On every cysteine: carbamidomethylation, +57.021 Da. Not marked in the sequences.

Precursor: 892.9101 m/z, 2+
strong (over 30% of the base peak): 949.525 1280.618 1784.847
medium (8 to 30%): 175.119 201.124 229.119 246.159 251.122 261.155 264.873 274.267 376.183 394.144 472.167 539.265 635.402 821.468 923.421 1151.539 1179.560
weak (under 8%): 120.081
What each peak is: 175.119 [y1 +R] | 246.159 [y2 +A] | 821.468 [y6] | 949.525 [y8 +GA] | 1179.560 [y10 +DD] | 1280.618 [y11 +T] | 229.119 [b2 +VE] | 201.124 [a2]
Top candidate: VEEM[+15.9949]TDDGAWYLIAR
Assignment confidence: 99%
Alternative assignments: nothing close
Mods: oxidation on M4; Monoisotopic mass: 1783.8087 Da; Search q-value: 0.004; Precursor neutral mass: 1783.806 Da

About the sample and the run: Species in the dataset: Spodoptera frugiperda and Trichoplusia ni. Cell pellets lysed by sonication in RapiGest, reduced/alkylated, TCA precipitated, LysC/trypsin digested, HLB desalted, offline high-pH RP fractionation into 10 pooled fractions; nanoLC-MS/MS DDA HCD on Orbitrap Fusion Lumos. Conditions of this sample: strain: High Five; material: cells; extract: tryptic peptides, high pH reversed-phase prefractionated; method: MaxQuant Andromeda peak list, HCD FTMS. The proteins had been digested by trypsin. Peaks come from MaxQuant's processed lists, in which most multiply charged fragments are given as 1+.